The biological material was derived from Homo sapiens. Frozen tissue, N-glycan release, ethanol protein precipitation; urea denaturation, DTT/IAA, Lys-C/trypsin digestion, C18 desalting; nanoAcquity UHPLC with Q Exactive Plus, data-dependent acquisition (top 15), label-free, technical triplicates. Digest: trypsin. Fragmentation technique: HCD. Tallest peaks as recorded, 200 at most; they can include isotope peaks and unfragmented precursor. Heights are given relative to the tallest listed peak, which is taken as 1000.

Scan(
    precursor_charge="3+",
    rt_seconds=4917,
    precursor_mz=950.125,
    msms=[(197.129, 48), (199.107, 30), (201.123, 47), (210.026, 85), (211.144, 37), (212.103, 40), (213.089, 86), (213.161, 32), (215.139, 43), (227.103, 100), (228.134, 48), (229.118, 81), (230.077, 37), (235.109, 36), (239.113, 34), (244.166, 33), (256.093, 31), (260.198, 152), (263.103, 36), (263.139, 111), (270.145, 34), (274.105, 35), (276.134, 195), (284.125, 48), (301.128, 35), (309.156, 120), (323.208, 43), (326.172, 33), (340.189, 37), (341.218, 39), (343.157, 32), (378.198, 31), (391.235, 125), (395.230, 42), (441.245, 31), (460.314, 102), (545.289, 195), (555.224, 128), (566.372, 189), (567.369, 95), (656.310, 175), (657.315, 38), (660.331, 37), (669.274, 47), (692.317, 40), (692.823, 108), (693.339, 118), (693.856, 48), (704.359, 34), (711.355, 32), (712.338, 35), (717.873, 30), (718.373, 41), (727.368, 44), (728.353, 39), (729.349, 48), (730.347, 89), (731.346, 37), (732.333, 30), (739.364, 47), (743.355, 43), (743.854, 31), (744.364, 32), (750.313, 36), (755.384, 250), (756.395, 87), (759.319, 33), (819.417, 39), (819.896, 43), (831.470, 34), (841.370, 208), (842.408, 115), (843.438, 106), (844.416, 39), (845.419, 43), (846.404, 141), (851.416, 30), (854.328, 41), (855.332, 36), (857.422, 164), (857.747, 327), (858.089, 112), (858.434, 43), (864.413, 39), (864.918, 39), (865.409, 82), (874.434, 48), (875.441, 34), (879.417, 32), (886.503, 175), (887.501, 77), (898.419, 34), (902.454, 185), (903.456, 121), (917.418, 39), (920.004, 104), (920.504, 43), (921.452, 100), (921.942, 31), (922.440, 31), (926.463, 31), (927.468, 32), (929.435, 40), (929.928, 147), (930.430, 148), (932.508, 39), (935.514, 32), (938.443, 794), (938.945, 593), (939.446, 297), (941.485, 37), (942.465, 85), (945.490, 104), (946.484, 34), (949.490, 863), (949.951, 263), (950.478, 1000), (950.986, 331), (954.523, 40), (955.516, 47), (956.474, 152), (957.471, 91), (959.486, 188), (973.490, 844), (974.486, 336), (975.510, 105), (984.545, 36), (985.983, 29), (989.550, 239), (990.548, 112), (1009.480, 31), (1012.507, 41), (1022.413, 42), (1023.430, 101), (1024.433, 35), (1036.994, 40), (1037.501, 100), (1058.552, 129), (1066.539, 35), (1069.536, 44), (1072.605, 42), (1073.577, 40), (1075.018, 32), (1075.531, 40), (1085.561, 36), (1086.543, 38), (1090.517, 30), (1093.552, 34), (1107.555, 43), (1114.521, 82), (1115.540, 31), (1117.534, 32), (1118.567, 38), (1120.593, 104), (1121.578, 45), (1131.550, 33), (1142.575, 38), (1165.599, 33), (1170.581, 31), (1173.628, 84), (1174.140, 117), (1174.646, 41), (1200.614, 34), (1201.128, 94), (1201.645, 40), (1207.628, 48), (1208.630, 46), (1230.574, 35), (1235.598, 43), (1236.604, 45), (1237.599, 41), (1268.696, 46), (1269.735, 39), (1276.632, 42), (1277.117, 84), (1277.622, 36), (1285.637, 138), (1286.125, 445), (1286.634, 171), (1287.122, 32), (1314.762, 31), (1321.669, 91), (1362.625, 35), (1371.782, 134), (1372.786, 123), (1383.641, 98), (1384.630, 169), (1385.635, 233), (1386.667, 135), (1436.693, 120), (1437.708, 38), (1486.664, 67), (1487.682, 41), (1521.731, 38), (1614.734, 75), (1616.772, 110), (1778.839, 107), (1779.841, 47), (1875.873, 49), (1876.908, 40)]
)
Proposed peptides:
  HYNLQVFAPPNMDNSMGTEEITVLK (confidence 99%)
Modifications: none | Molecular formula: C125H194N32O40S2 | Calculated mass: 2847.3572 Da | Protein's organism: Homo sapiens | Precursor neutral mass: 2847.353 Da
Labelled peaks: 260.198 [y2], 301.128 [b2], 309.156 [PPN internal], 341.218 [LQV internal], 378.198 [b6 2+], 460.314 [y4], 555.224 [PPNMD internal], 656.310 [b5], 657.315 [b5 M+1], 755.384 [b6], 902.454 [b7], 903.456 [b7 M+1], 929.435 [y17-H2O 2+], 929.928 [y17-NH3 2+], 930.430 [y17-NH3 2+ M+1], 938.443 [y17 2+], 938.945 [y17 2+ M+1], 939.446 [y17 2+ M+2], 945.490 [a8], 956.474 [b8-NH3], 957.471 [b8-NH3 M+1], 973.490 [b8], 974.486 [b8 M+1], 989.550 [y9], 990.548 [y9 M+1], 1120.593 [y10], 1207.628 [y11], 1208.630 [y11 M+1], 1321.669 [y12], 1436.693 [y13], 1437.708 [y13 M+1], 1778.839 [y16], 1779.841 [y16 M+1], 1875.873 [y17]